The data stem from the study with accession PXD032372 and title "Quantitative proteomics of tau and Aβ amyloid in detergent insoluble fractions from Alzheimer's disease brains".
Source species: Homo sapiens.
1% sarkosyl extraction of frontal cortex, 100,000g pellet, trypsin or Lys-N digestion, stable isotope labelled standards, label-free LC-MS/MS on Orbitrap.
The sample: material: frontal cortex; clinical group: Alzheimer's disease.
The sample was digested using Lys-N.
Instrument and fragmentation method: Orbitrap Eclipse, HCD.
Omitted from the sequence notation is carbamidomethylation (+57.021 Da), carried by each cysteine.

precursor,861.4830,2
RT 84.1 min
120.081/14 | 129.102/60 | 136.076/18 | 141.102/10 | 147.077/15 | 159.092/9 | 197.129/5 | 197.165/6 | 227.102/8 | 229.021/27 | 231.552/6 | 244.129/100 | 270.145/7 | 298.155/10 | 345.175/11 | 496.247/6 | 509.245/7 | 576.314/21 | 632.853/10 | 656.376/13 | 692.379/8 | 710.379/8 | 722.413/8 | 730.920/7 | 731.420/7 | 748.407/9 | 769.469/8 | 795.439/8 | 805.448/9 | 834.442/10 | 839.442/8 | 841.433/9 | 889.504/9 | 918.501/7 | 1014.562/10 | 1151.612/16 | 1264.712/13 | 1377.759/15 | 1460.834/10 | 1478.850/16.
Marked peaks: 147.077 y1+, 244.129 y2+, 345.175 y3+, 656.376 b5+, 769.469 b6+, 1014.562 b9+, 1151.612 b10+, 576.314 b10++, 1264.712 b11+, 632.853 b11++, 1478.850 b13+, 227.102 y2-NH3+, 298.155 b2-NH3+, 1460.834 b13-H2O+, 730.920 b13-H2O++, 731.420 b13-NH3++, 159.092 imm. W
Call: KWEVLIGSTHILTPQ
Confidence: 0.99
Backbone bonds with an ion: 8 of 14
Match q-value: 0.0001
Source protein: Syntaxin-binding protein 1 (STXBP1, P61764)
Position in protein: 562-576
Species: Homo sapiens
Stretches of unproven order: K1-L5, G7-T9